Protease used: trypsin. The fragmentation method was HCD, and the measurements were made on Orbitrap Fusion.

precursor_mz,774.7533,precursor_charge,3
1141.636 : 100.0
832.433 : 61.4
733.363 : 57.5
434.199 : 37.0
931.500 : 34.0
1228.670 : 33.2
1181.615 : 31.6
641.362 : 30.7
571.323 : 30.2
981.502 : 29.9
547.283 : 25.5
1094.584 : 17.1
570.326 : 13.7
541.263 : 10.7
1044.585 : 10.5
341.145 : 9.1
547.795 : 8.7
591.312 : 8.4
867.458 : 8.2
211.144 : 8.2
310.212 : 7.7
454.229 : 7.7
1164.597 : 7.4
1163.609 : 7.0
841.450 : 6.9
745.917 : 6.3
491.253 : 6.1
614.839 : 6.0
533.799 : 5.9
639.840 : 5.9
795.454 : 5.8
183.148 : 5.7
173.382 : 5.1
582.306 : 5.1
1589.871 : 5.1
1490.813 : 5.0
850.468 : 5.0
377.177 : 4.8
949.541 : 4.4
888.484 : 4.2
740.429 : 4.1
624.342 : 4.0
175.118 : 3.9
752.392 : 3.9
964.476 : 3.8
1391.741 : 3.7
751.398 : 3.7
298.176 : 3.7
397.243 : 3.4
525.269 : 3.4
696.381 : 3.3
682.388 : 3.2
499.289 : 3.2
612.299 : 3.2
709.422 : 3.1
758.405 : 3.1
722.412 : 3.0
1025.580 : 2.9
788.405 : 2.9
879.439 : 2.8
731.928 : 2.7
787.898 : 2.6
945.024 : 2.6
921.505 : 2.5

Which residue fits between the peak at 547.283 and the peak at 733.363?
The residue matching the gap of 186.080 is tryptophan (W), residue mass 186.079.

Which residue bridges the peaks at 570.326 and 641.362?
The interval measures 71.036 and matches alanine (A), residue mass 71.037.

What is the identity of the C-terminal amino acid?
The residue is arginine (R).

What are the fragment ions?
175.118 [y1 +R]; 377.177 [y3 +SD]; 434.199 [y4 +G]; 547.283 [y5 +L]; 733.363 [y6 +W]; 832.433 [y7 +V]; 931.500 [y8 +V]; 1044.585 [y9 +L]; 1141.636 [y10 +P]; 571.323 [y10++]; 1228.670 [y11 +S]; 614.839 [y11++]; 841.450 [y15++]; 570.326 [b5]; 641.362 [b6 +A]; 867.458 [b8 +PE]; 981.502 [b9 +N]; 491.253 [b9++]; 1094.584 [b10 +I]; 547.795 [b10++]; 1181.615 [b11 +S]; 591.312 [b11++]; 639.840 [b12++ +P]; 1391.741 [b13 +L]; 696.381 [b13++]; 1490.813 [b14 +V]; 745.917 [b14++]; 795.454 [b15++ +V]; 888.484 [b16++ +W]; 945.024 [b17++ +L]; 624.342 [b6-NH3]; 964.476 [b9-NH3]; 1163.609 [b11-H2O]; 1164.597 [b11-NH3]; 582.306 [b11-H2O++]; 183.148 [internal PL-CO]; 211.144 [internal PL]; 298.176 [internal ISP]; 310.212 [internal PLV]; 341.145 [internal PEN]; 397.243 [internal SPLV]; 454.229 [internal PENI]; 499.289 [internal KEQL]; 541.263 [internal PENIS]

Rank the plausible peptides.
AKEQLAPENISPLVVWLGSDR (confidence 99%)